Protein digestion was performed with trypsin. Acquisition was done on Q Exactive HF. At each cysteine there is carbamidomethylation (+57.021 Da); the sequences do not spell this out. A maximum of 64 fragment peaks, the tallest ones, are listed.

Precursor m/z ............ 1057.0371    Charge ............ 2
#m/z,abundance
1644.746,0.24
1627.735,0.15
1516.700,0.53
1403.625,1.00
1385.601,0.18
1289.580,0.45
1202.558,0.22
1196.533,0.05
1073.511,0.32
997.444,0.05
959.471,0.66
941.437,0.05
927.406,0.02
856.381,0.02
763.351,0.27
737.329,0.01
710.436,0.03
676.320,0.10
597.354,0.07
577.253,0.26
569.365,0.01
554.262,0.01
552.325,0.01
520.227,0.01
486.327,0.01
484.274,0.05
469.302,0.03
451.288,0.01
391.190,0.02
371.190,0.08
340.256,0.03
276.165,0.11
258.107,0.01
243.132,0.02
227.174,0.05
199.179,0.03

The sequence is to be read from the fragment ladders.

Neutral precursor mass: 2112.060 Da, from m/z 1057.0371 at charge 2+.

Stepping through the y ions from the C-terminus, beginning from water plus a proton (19.018):
y2 276.165: +257.147 = a gap consistent with E + K, or R + T
y3 391.190: +115.025 = D
y4 520.227: +129.037 = E
y5 577.253: +57.026 = G
y6 676.320: +99.067 = V
y7 763.351: +87.031 = S
y9 959.471: +196.120 = a gap consistent with P + V
y10 1073.511: +114.040 = N
y11 1202.558: +129.047 = E
y12 1289.580: +87.022 = S
y13 1403.625: +114.045 = N
y14 1516.700: +113.075 = L/I
Gap between the last y ion and the whole peptide (MH+): 596.37 = a gap, not read here

b series (read from the N-terminus; start 1.007, a proton):
b2 227.174: +226.167 = tentatively L/I + L/I
b3 340.256: +113.082 = L/I
b4 469.302: +129.046 = E
b5 597.354: +128.052 = Q
b6 710.436: +113.082 = L/I

The steps fix (226.167 Da)LEQLNSEN(196.120 Da)SVGED(257.147 Da), where a mass stands for residues that they leave open. Each L may be isoleucine.

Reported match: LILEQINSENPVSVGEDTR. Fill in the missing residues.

Gap 226.167 -> LI (226.168)
Gap 196.120 -> PV (196.121)
Gap 257.147 -> TR (257.149)
The peptide's calculated mass is 2112.070 Da.

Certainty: very high, 99%
What each peak is: 199.179 is a2, 227.174 is b2, 243.132 is internal LE, 258.107 is internal EQ, 276.165 is y2, 340.256 is b3, 371.190 is internal LEQ, 391.190 is y3, 451.288 is b4-H2O, 469.302 is b4, 484.274 is internal ILEQ, 520.227 is y4, 577.253 is y5, 597.354 is b5, 676.320 is y6, 710.436 is b6, 763.351 is y7, 959.471 is y9, 1073.511 is y10, 1202.558 is y11, 1289.580 is y12, 1385.601 is y13-H2O, 1403.625 is y13, 1516.700 is y14, 1627.735 is y15-NH3